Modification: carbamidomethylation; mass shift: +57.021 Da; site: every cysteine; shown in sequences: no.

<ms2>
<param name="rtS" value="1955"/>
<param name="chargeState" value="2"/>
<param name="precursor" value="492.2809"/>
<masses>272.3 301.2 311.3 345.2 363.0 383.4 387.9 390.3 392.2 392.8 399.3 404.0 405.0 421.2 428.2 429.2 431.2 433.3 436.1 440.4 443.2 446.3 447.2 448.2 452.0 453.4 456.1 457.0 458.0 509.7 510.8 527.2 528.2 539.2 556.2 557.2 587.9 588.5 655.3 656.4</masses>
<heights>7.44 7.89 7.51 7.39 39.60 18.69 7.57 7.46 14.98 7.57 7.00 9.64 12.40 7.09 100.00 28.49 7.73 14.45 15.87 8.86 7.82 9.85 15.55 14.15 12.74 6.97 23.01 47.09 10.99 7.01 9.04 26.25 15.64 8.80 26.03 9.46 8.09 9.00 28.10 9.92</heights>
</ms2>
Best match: LSQQVPGVR
Conf.: 99%
Modifications: none
Chemical formula: C42H74N14O13
Calculated mass: 982.5560 Da
Mass error: -8.9 ppm
Intensity explained: 51%
Cleavages seen: 4 of 8
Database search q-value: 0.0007
Protein's organism: Pseudomonas putida
Order taken from the database: L1-S2, P6-R9
Ions assigned: 428.2 [y(4)], 527.2 [y(5)], 655.3 [y(6)], 392.2 [y(7)++], 457.0 [b(4)], 556.2 [b(5)], 311.3 [b(3)-H2O], 539.2 [b(5)-NH3], 301.2 [a(3)], 429.2 [y(4) isotope], 458.0 [b(4) isotope], 557.2 [b(5) isotope], 656.4 [y(6) isotope]

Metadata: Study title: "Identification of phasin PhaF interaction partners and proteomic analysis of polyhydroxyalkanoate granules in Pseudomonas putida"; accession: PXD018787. This one is from Pseudomonas putida KT2440. Recorded for this sample: strain: KT2440; material: PHA granules; medium: M63 nitrogen-limited minimal medium with 15 mM sodium octanoate; time: 24 hours; extract: glycerol gradient granule isolation. Cleavage enzyme: trypsin. Instrument: LTQ Orbitrap Velos; fragmentation: CID. Fragment tolerance: 0.5 m/z.